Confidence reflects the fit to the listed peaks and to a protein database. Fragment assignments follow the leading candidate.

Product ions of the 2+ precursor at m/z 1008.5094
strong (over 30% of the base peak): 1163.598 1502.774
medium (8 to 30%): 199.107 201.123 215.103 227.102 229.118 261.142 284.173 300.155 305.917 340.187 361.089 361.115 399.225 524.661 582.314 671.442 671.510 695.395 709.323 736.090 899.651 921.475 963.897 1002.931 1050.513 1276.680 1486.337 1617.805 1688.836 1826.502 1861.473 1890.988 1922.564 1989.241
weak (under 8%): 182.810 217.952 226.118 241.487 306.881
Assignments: int PE-28 = 199.107, int DI-28 = 201.123, b2 = 215.103, int PE = 227.102, int DI = 229.118, int DIA = 300.155, int PEL = 340.187, b4 = 399.225, int PELLE = 582.314, int PELLEL = 695.395, y5 = 709.323, y7 = 921.475, y8 = 1050.513, y9 = 1163.598, y10 = 1276.680, y12 = 1502.774, y13 = 1617.805, y14 = 1688.836
Likeliest peptide: VDIADPELLELVEM[Dioxidation]ELR
Chance of being right: 85%
Other candidates: nothing close
Modified residues: dioxidation on M14 | Formula: C87H146N20O32S | Mass error: -4.5 ppm | Share of listed intensity explained: 63% | Cleavages seen: 9 of 16 | Species: Chlorobaculum tepidum | Measured neutral mass: 2015.004 Da | Residues the ladder does not order: V1-D2, P6-E7, L11-V12, E13-R17

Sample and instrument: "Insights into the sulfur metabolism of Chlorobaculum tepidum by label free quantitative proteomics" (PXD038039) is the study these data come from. Sample source (organism): Chlorobaculum tepidum TLS. Sample conditions: material: whole cell lysate; time: 40 hours post incubation. Digestion of the proteins employed trypsin. Fragmentation by HCD.